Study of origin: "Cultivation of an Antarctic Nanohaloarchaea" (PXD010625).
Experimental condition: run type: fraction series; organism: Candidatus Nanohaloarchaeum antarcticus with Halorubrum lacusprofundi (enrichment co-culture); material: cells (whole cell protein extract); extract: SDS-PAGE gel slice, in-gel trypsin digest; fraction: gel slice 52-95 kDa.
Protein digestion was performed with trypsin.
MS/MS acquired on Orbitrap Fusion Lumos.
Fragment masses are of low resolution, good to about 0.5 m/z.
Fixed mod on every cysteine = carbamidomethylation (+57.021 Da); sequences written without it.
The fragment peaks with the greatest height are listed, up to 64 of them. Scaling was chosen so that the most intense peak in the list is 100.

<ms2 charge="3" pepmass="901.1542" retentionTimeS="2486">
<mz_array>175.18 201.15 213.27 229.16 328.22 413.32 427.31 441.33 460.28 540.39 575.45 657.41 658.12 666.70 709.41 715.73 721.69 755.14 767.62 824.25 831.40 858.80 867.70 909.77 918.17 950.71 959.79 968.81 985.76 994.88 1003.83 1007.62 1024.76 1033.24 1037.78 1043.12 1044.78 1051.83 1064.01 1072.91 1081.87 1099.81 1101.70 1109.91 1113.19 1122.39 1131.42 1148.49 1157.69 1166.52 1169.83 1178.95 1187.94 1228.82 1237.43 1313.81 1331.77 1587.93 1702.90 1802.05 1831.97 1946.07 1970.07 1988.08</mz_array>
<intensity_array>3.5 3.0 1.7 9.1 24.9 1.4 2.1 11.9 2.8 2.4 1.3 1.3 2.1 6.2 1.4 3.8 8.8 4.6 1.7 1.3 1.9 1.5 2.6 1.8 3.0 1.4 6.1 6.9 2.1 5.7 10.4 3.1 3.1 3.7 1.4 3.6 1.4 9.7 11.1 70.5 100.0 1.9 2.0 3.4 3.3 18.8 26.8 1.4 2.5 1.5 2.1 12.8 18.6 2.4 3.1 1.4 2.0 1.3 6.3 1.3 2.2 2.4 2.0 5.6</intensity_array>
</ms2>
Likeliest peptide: DLVIVPETTSLSDLLVQFRDERR, near certain, 99%
PTMs: none
Calculated mass: 2700.4446 Da
Precursor mass error: -1.4 ppm
Share of listed intensity explained: 72%
Residues the ladder does not order: D1-L2, T9-D13, L14-R19, E21-R22
Peak identities: 175.18 (y1), 201.15 (a2), 229.16 (b2), 328.22 (b3), 441.33 (b4), 460.28 (y3), 540.39 (b5), 666.70 (y10 2+), 721.69 (y18 3+), 918.17 (y15 2+), 959.79 (y16-H2O 2+), 968.81 (y16 2+), 1033.24 (y17 2+), 1064.01 (b19 2+), 1072.91 (y18-H2O 2+ or y18-NH3 2+), 1081.87 (y18 2+), 1131.42 (y19 2+), 1178.95 (y20-H2O 2+), 1187.94 (y20 2+), 1237.43 (y21 2+), 1331.77 (y10)